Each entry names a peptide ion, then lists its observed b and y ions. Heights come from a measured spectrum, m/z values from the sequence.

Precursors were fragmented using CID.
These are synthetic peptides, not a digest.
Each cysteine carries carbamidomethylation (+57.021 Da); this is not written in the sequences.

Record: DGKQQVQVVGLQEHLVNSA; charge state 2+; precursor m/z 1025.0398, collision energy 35
291.130|1% <y3+>, 301.151|1% <b3+>
390.198|1% <y4+>, 429.209|8% <b4+>
503.282|2% <y5+>, 520.280|1% <b10++>
534.278|1% <y10++>, 557.268|7% <b5+>
633.346|1% <y12++>, 640.341|19% <y6+>
656.336|24% <b6+>, 697.375|1% <y13++>
705.373|2% <b13++>, 769.384|12% <y7+>
773.902|14% <b14++>, 784.395|15% <b7+>
830.444|39% <b15++>, 874.968|5% <y16++>
879.979|60% <b16++>, 883.463|32% <b8+>
897.442|18% <y8+>, 937.000|40% <b17++>
939.016|12% <y17++>, 967.526|100% <y18++>
980.516|39% <b18++>, 982.532|65% <b9+>
1010.527|11% <y9+>

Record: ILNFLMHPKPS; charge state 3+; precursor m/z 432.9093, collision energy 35
166.102|1% <y3++>, 203.103|5% <y2+>
214.629|1% <y4++>, 227.175|11% <b2+>
283.158|1% <y5++>, 331.198|1% <y3+>
341.218|1% <b3+>, 348.679|1% <y6++>
405.221|2% <y7++>, 428.250|1% <y4+>
478.755|6% <y8++>, 483.765|1% <b8++>
488.287|1% <b4+>, 535.776|100% <y9++>
547.813|1% <b9++>, 565.309|1% <y5+>
592.318|32% <y10++>, 596.339|1% <b10++>
601.371|1% <b5+>, 696.350|1% <y6+>
732.411|1% <b6+>, 809.434|1% <y7+>
869.470|2% <b7+>, 956.502|1% <y8+>
966.523|1% <b8+>

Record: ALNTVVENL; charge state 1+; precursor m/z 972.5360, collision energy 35
299.171|3% <b3+>, 375.187|1% <y3+>
400.219|9% <b4+>, 474.256|10% <y4+>
499.287|66% <b5+>, 573.324|6% <y5+>
598.356|62% <b6+>, 674.372|13% <y6+>
727.398|64% <b7+>, 788.415|15% <y7+>
841.441|100% <b8+>, 901.499|5% <y8+>

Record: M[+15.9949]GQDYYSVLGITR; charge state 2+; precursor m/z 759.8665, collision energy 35
276.167|24% <y2+>, 333.123|11% <b3+>
373.232|1% <y7++>, 389.251|10% <y3+>
446.272|85% <y4+>, 448.150|17% <b4+>
536.295|1% <y9++>, 559.356|75% <y5+>
611.213|26% <b5+>, 657.838|4% <y11++>
658.425|30% <y6+>, 745.457|85% <y7+>
774.276|16% <b6+>, 861.308|8% <b7+>
908.520|100% <y8+>, 960.377|19% <b8+>
1071.583|40% <y9+>, 1073.461|34% <b9+>
1130.482|8% <b10+>, 1186.610|44% <y10+>
1243.566|30% <b11+>, 1314.669|4% <y11+>
1344.614|5% <b12+>, 1371.690|3% <y12+>

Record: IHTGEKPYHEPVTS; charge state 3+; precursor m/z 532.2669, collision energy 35
205.113|1% <b4++>, 207.098|14% <y2+>
251.150|8% <b2+>, 306.166|1% <y3+>
335.164|1% <y6++>, 352.198|1% <b3+>
382.208|1% <b7++>, 403.219|3% <y4+>
409.219|1% <b4+>, 463.740|7% <b8++>
465.222|2% <y8++>, 532.261|1% <y5+>
532.270|1% <b9++>, 538.262|1% <b5+>
593.791|1% <y10++>, 596.791|11% <b10++>
622.301|3% <y11++>, 645.317|3% <b11++>
666.357|1% <b6+>, 669.320|1% <y6+>
672.825|27% <y12++>, 694.852|100% <b12++>
741.355|2% <y13++>, 745.375|38% <b13++>
832.384|1% <y7+>, 926.473|1% <b8+>
929.436|1% <y8+>, 1063.532|1% <b9+>
1192.575|1% <b10+>, 1243.595|1% <y11+>

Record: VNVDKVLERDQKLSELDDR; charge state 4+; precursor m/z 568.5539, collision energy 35
175.119|4% <y1+>, 203.090|1% <y3++>
214.119|5% <b2+>, 259.632|1% <y4++>
290.146|23% <y2+>, 313.187|1% <b3+>
328.192|1% <b6++>, 367.669|1% <y6++>
390.216|1% <b10+++>, 405.173|4% <y3+>
424.211|2% <y7++>, 428.214|2% <b4+>
432.902|1% <b11+++>, 449.256|1% <b8++>
458.904|2% <y11+++>, 488.259|3% <y8++>
501.918|3% <y12+++>, 513.295|7% <b13+++>
518.257|10% <y4+>, 527.306|2% <b9++>
539.613|7% <y13+++>, 542.305|6% <b14+++>
552.288|14% <y9++>, 556.309|7% <b5+>
572.636|1% <y14+++>, 584.820|12% <b10++>
585.320|13% <b15+++>, 609.802|4% <y10++>
615.334|18% <y15+++>, 623.014|3% <b16+++>
647.299|23% <y5+>, 653.676|30% <y16+++>
655.377|9% <b6+>, 661.357|1% <b17+++>
699.699|11% <b18+++>, 712.896|19% <b12++>
724.713|100% <y18+++>, 734.332|16% <y6+>
752.374|4% <y12++>, 768.461|3% <b7+>
769.438|7% <b13++>, 808.916|7% <y13++>
812.954|1% <b14++>, 847.416|4% <y7+>
858.450|6% <y14++>, 877.476|2% <b15++>
897.504|1% <b8+>, 922.497|1% <y15++>
934.018|2% <b16++>, 975.511|1% <y8+>
980.011|2% <y16++>, 1029.545|1% <y17++>
1053.605|1% <b9+>, 1086.566|1% <y18++>
1103.569|1% <y9+>, 1168.632|1% <b10+>
1296.691|1% <b11+>

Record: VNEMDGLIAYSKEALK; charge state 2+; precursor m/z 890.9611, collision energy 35
260.197|2% <y2+>, 331.234|7% <y3+>
343.161|9% <b3+>, 455.256|2% <y8++>
460.277|9% <y4+>, 474.202|6% <b4+>
568.340|2% <y10++>, 588.372|9% <y5+>
589.229|16% <b5+>, 596.850|12% <y11++>
646.250|4% <b6+>, 654.364|6% <y12++>
661.326|2% <b12++>, 675.404|35% <y6+>
719.884|22% <y13++>, 759.334|18% <b7+>
761.366|9% <b14++>, 784.405|32% <y14++>
817.908|5% <b15++>, 838.467|54% <y7+>
841.427|27% <y15++>, 872.418|38% <b8+>
909.504|100% <y8+>, 943.455|8% <b9+>
1022.588|84% <y9+>, 1106.519|8% <b10+>
1135.672|9% <y10+>, 1192.694|74% <y11+>
1193.551|37% <b11+>, 1307.721|33% <y12+>
1321.646|3% <b12+>, 1438.761|12% <y13+>
1450.688|9% <b13+>, 1521.725|10% <b14+>
1567.804|4% <y14+>, 1634.809|13% <b15+>

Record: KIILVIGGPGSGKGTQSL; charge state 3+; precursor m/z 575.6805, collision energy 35
178.139|1% <b3++>, 219.134|20% <y2+>
242.186|3% <b2+>, 284.215|1% <b5++>
317.182|1% <y6++>, 340.757|3% <b6++>
345.693|1% <y7++>, 347.193|5% <y3+>
355.270|6% <b3+>, 369.268|6% <b7++>
389.209|4% <y8++>, 397.779|9% <b8++>
446.305|3% <b9++>, 448.240|10% <y4+>
466.246|100% <y10++>, 468.354|15% <b4+>
474.816|8% <b10++>, 494.757|26% <y11++>
505.262|18% <y5+>, 518.332|22% <b11++>
523.267|30% <y12++>, 546.842|6% <b12++>
567.423|73% <b5+>, 579.809|11% <y13++>
610.890|17% <b13++>, 629.344|25% <y14++>
633.357|8% <y6+>, 639.401|5% <b14++>
680.507|38% <b6+>, 685.886|11% <y15++>
690.378|69% <y7+>, 737.528|13% <b7+>
742.428|6% <y16++>, 753.954|88% <b16++>
777.410|14% <y8+>, 794.550|58% <b8+>
797.470|65% <b17++>, 798.970|14% <y17++>
834.432|6% <y9+>, 891.603|1% <b9+>
931.484|7% <y10+>, 948.624|3% <b10+>
988.506|1% <y11+>, 1035.656|1% <b11+>
1045.527|3% <y12+>, 1092.678|1% <b12+>
1158.611|1% <y13+>, 1220.772|1% <b13+>
1257.680|1% <y14+>, 1277.794|1% <b14+>

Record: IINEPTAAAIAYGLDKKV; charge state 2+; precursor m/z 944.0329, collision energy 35
341.218|6% <b3+>, 374.276|12% <y3+>
470.261|8% <b4+>, 489.303|4% <y4+>
539.319|1% <y10++>, 567.314|3% <b5+>
602.387|2% <y5+>, 610.356|2% <y12++>
659.409|19% <y6+>, 660.880|4% <y13++>
668.361|1% <b6+>, 709.406|37% <y14++>
739.398|5% <b7+>, 773.927|9% <y15++>
810.436|6% <b8+>, 821.446|4% <b16++>
822.472|31% <y7+>, 830.949|62% <y16++>
881.473|10% <b9+>, 885.493|5% <b17++>
887.491|15% <y17++>, 893.509|41% <y8+>
994.557|9% <b10+>, 1006.593|19% <y9+>
1065.594|6% <b11+>, 1077.630|25% <y10+>
1148.667|25% <y11+>, 1219.704|10% <y12+>
1228.657|7% <b12+>, 1285.679|3% <b13+>
1320.752|8% <y13+>, 1398.763|4% <b14+>
1417.805|100% <y14+>, 1513.790|9% <b15+>
1546.848|5% <y15+>, 1641.885|2% <b16+>
1660.891|8% <y16+>, 1773.974|1% <y17+>

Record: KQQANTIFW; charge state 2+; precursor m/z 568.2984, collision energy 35
205.097|27% <y1+>, 257.161|1% <b2+>
336.177|1% <b6++>, 352.166|94% <y2+>
385.219|2% <b3+>, 392.719|2% <b7++>
456.257|3% <b4+>, 465.250|3% <y3+>
466.253|8% <b8++>, 566.297|1% <y4+>
671.347|4% <b6+>, 680.340|2% <y5+>
751.377|3% <y6+>, 784.431|100% <b7+>
879.436|2% <y7+>, 931.500|57% <b8+>
1007.495|1% <y8+>

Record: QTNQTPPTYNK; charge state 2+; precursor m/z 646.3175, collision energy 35
230.114|2% <b2+>, 261.156|3% <y2+>
344.156|2% <b3+>, 360.190|1% <y6++>
424.219|7% <y3+>, 472.215|2% <b4+>
474.743|1% <y8++>, 525.267|2% <y4+>
531.764|1% <y9++>, 573.263|13% <b5+>
582.288|1% <y10++>, 622.320|6% <y5+>
670.315|1% <b6+>, 719.372|100% <y6+>
767.368|1% <b7+>, 820.420|16% <y7+>
868.416|2% <b8+>, 948.479|2% <y8+>
1031.479|2% <b9+>, 1062.521|7% <y9+>
1145.522|3% <b10+>, 1163.569|1% <y10+>